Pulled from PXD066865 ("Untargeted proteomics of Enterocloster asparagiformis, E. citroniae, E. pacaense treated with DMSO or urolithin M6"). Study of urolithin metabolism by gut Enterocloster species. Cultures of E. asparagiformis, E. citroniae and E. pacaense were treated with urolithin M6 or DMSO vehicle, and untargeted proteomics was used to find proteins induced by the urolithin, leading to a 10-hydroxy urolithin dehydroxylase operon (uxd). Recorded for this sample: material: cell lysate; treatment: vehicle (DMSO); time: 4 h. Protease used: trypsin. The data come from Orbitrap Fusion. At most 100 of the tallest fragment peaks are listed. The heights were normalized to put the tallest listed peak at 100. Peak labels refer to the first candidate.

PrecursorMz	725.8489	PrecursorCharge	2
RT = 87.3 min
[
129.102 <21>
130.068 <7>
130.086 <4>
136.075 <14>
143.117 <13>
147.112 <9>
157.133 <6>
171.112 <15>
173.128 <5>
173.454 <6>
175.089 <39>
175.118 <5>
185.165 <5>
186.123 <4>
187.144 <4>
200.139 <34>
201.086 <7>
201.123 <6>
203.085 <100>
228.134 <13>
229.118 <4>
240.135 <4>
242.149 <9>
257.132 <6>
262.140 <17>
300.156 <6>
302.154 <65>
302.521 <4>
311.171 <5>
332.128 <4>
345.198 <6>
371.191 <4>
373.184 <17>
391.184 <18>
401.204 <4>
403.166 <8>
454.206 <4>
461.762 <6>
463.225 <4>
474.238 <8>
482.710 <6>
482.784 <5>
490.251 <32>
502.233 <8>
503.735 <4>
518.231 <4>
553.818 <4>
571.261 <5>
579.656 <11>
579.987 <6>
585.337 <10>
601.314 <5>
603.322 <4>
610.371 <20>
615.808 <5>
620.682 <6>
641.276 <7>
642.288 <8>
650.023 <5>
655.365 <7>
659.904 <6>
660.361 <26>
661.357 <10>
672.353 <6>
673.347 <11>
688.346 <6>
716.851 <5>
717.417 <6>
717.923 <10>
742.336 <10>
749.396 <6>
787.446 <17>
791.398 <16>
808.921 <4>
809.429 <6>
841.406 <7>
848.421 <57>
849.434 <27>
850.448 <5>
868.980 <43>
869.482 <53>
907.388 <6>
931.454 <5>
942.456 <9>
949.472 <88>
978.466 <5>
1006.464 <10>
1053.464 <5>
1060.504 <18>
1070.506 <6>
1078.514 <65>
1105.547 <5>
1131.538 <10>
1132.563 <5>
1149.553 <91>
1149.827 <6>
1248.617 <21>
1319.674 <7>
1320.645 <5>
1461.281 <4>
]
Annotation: 129.10 [y1-18]; 130.09 [y1-17]; 143.12 [internal AV-28]; 147.11 [y1]; 171.11 [internal AV]; 175.09 [a2]; 201.09 [internal AE]; 201.12 [internal VE-28]; 203.09 [b2]; 229.12 [internal VE]; 242.15 [internal AVA]; 262.14 [y2]; 300.16 [internal VAE]; 302.15 [b3]; 345.20 [a4]; 371.19 [internal AVAE]; 373.18 [b4]; 391.18 [y3]; 401.20 [internal VAET]; 474.24 [a5]; 490.25 [y4]; 502.23 [b5]; 615.81 [y12-18^2]; 642.29 [b7-18]; 660.36 [y6]; 716.85 [precursor-18^2]; 791.40 [y7]; 848.42 [y8]; 931.45 [y9-18]; 949.47 [y9]; 1060.50 [b11]; 1078.51 [y10]; 1131.54 [y11-18]; 1149.55 [y11]; 1248.62 [y12]; 1319.67 [y13]
Interpretation: MAVAETGMGIVEDK (0.99)
Modifications: none
Calculated monoisotopic mass: 1449.6844 Da
Mass error: -0.8 ppm
Matched intensity: 60%
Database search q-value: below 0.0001
Protein: Aldehyde-alcohol dehydrogenase (adhE, A0A3E2V859)
Observed mass: 1449.683 Da
Order taken from the database: G9-I10